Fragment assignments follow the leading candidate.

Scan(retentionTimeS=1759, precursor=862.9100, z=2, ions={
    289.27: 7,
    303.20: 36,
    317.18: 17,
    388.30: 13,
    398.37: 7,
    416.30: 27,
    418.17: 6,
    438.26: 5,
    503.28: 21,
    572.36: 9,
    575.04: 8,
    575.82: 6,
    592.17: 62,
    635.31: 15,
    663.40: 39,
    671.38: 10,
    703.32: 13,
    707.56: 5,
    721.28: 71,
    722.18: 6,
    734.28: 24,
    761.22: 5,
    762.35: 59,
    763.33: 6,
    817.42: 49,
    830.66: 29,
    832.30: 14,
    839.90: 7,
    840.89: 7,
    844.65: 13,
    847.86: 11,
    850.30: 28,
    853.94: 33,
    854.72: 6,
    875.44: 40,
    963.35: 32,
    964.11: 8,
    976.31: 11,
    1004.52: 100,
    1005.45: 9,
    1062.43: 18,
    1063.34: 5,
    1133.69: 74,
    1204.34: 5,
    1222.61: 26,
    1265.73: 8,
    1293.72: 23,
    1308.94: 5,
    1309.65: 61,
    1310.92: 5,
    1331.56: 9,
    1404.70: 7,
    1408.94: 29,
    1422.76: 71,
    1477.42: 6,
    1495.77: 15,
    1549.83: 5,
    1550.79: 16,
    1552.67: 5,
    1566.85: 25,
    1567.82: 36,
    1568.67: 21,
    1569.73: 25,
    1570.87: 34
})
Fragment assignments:
- 303.20: y2
- 592.17: y4
- 721.28: y5
- 850.30: y6
- 963.35: y7
- 1062.43: y8
- 1222.61: y9
- 1309.65: y10
- 317.18: b1
- 416.30: b2
- 503.28: b3
- 663.40: b4
- 762.35: b5
- 875.44: b6
- 1004.52: b7
- 1133.69: b8
- 1293.72: b9
- 1422.76: b10
- 1550.79: b11
- 703.32: y5-H2O
- 832.30: y6-H2O
- 1204.34: y9-H2O
- 398.37: b2-H2O
- 1404.70: b10-H2O
- 289.27: a1
- 388.30: a2
- 635.31: a4
- 734.28: a5
- 853.94: parent-H2O++
- 722.18: y5 isotope
- 763.33: b5 isotope
- 1005.45: b7 isotope
- 1063.34: y8 isotope
Proposed peptide: [TMT6plex]-SVSC[Carbamidomethyl]VLEEC[Carbamidomethyl]EQR
Confidence in the match: confident
Close rivals: none
PTMs: a TMT 6/10/11-plex tag on the N-terminus, carbamidomethylation on C4 and carbamidomethylation on C9
Molecular formula: C66[13C]4H118N19[15N]O26S2
Calculated monoisotopic mass: 1723.8072 Da
Bond coverage: 11 of 11
From protein: Protein mono-ADP-ribosyltransferase PARP14 (Parp14, Q2EMV9)

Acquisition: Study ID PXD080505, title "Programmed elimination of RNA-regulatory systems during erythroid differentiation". Species in the dataset: Homo sapiens and Mus musculus. Digestion was done with trypsin. Fragmentation was carried out by CID. Expect fragment mass errors of up to 0.5 m/z.